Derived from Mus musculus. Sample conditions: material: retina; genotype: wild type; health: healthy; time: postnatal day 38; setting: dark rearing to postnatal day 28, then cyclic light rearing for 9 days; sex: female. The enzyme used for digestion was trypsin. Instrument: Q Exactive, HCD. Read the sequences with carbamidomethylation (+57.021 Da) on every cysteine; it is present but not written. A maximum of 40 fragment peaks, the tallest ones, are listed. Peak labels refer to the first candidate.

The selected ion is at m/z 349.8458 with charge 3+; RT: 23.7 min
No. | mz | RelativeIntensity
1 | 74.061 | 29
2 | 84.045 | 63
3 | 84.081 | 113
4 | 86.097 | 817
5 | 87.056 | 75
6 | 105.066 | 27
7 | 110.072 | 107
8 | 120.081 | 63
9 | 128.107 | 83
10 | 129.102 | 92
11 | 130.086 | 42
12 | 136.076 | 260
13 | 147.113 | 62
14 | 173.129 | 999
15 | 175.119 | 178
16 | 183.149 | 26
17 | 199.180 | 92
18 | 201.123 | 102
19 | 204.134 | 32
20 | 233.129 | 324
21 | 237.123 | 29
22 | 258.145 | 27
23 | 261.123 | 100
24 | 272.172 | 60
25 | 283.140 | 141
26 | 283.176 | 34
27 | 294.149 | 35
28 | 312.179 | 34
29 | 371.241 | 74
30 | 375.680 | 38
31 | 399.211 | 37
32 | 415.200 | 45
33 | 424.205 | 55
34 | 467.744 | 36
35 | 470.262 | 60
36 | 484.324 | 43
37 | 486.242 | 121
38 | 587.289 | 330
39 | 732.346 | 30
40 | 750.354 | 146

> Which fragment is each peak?
74.061 imm T | 86.097 imm L/I | 110.072 imm H | 136.076 imm Y | 173.129 a2 | 175.119 y1 | 201.123 b2 | 233.129 internal PY-CO | 261.123 internal PY | 283.140 y7(3+) | 294.149 y5(2+) | 312.179 y2 | 375.680 y6(2+) | 399.211 y3 | 415.200 y7-H2O(2+) | 424.205 y7(2+) | 486.242 y4 | 587.289 y5 | 732.346 y6-H2O | 750.354 y6

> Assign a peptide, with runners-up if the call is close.
SIPYTSSHR, probability 99%